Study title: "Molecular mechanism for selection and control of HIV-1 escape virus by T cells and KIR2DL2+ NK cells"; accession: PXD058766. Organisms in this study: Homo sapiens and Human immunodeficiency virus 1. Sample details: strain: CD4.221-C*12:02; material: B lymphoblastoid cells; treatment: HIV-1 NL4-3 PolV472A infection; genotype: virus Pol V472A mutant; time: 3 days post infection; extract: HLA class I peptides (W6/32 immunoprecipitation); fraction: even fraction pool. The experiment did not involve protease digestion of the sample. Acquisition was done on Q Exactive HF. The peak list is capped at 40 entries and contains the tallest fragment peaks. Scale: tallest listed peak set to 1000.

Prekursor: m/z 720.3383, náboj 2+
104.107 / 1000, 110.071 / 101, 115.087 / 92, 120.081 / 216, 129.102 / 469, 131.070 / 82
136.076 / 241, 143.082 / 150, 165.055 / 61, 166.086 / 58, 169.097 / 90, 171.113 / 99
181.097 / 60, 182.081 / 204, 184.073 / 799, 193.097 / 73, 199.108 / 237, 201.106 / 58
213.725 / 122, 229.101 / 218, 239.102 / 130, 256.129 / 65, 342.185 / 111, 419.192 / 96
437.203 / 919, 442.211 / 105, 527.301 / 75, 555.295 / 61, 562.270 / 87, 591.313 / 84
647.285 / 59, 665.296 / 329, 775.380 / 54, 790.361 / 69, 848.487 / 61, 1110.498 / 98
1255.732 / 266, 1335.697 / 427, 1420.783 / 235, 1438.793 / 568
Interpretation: AAAPMIGYPMPTGY, probability 99%
PTMs: none; Monoisotopic mass: 1438.6625 Da; Precursor mass error: -0.3 ppm; Explained intensity: 33%; Bond coverage: 7 of 13; Precursor neutral mass: 1438.662 Da
Explained peaks:
- 182.081: y1+
- 239.102: y2+
- 437.203: y4+
- 665.296: y6+
- 143.082: b2+
- 442.211: b5+
- 555.295: b6+
- 775.380: b8+
- 419.192: y4-H2O+
- 647.285: y6-H2O+
- 115.087: a2+
- 527.301: a6+
- 256.129: PTG internal
- 342.185: PMI internal
- 562.270: PMIGY internal
- 136.076: Y immonium